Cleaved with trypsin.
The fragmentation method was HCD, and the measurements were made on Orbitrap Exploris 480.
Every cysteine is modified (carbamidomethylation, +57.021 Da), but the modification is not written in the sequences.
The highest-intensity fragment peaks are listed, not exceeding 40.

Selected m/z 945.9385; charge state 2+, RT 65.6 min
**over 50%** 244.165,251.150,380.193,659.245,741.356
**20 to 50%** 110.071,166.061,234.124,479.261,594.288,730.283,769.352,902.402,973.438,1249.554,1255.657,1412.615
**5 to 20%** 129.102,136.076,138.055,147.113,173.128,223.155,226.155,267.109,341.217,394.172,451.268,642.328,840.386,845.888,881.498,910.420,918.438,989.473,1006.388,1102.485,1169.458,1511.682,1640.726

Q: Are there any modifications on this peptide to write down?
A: The answer is no.

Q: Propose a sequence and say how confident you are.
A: LHEVYFEAPTCQGDPK
Probability: 99%

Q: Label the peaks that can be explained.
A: [(147.113, "y1"), (244.165, "y2"), (902.402, "y8"), (973.438, "y9"), (1102.485, "y10"), (1249.554, "y11"), (1412.615, "y12"), (1511.682, "y13"), (1640.726, "y14"), (251.150, "b2"), (380.193, "b3"), (479.261, "b4"), (642.328, "b5"), (918.438, "b7"), (989.473, "b8"), (594.288, "b10²⁺"), (129.102, "y1-H2O"), (226.155, "y2-H2O"), (223.155, "a2"), (451.268, "a4"), (267.109, "int(HE)"), (659.245, "int(PTCQGD)"), (110.071, "H immonium"), (136.076, "Y immonium")]